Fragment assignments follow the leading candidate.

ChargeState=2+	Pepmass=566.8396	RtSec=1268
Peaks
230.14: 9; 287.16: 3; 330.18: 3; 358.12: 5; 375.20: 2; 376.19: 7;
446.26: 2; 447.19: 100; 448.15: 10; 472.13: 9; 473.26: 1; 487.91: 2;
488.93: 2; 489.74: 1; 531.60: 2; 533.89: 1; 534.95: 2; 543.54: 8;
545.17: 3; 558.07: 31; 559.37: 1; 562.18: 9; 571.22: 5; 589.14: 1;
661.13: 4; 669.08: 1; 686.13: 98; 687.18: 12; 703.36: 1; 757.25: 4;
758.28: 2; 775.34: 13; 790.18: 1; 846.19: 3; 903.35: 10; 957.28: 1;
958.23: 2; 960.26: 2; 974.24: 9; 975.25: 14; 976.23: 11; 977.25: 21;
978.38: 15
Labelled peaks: 376.19 is y1, 447.19 is y2, 562.18 is y3, 775.34 is y5, 287.16 is b1, 472.13 is b3, 571.22 is b4, 686.13 is b5, 757.25 is b6, 545.17 is y3-NH3, 330.18 is a2, 558.07 is parent-H2O++, 448.15 is y2 isotope, 473.26 is b3 isotope, 687.18 is b5 isotope
Candidates, best first:
1) [TMT6plex]-GANVDAK[TMT6plex]	secure, 99%
Modifications: a TMT 6/10/11-plex tag on the N-terminus and a TMT 6/10/11-plex tag on K7
Chemical formula: C43[13C]8H87N11[15N]2O15
Calculated monoisotopic mass: 1131.6654 Da
Intensity explained: 69%
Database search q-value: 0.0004
Organism: Mus musculus
Stretches of unproven order: none

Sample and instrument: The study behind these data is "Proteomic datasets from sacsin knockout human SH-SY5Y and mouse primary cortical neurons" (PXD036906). The sample analysed here came from Mus musculus. Peptides were produced with trypsin as the protease. Fragmentation was carried out by CID. MS2 resolution: low (0.5 m/z tolerance).